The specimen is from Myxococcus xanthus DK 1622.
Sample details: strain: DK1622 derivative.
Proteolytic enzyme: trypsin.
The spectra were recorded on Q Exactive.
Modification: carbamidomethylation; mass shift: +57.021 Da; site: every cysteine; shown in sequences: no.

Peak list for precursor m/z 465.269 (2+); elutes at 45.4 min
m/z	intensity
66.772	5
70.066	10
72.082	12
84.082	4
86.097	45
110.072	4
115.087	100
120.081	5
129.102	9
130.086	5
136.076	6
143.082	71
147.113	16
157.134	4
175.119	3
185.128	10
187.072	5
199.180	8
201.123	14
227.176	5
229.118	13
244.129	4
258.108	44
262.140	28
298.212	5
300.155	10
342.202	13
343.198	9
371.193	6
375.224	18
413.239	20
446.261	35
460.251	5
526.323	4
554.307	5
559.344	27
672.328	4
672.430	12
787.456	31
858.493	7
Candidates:
1) AADLIALDK | 99%
Theoretical neutral mass: 928.5229 Da | Cleavages seen: 8 of 8 | Source protein: Glu/Leu/Phe/Val dehydrogenase family protein (MXAN_4327, Q1D4C2) | Position in protein: 23-31 | Taxon: Myxococcus xanthus | Neutral mass: 928.523 Da | Order not fixed by the main ion series: none
Fragment matches:
* 147.113 = y(1)
* 262.140 = y(2)
* 375.224 = y(3)
* 446.261 = y(4)
* 559.344 = y(5)
* 672.430 = y(6)
* 787.456 = y(7)
* 858.493 = y(8)
* 143.082 = b(2)
* 258.108 = b(3)
* 371.193 = b(4)
* 129.102 = y(1)-H2O
* 130.086 = y(1)-NH3
* 244.129 = y(2)-H2O
* 115.087 = a(2)
* 343.198 = a(4)
* 157.134 = internal IA-CO
* 185.128 = internal IA
* 187.072 = internal AD
* 199.180 = internal LI-CO
* 201.123 = internal DL-CO
* 227.176 = internal LI
* 229.118 = internal DL
* 298.212 = internal LIA
* 300.155 = internal ADL
* 342.202 = internal DLI
* 413.239 = internal ADLI
* 84.082 = imm(K-NH3)
* 86.097 = imm(L/I)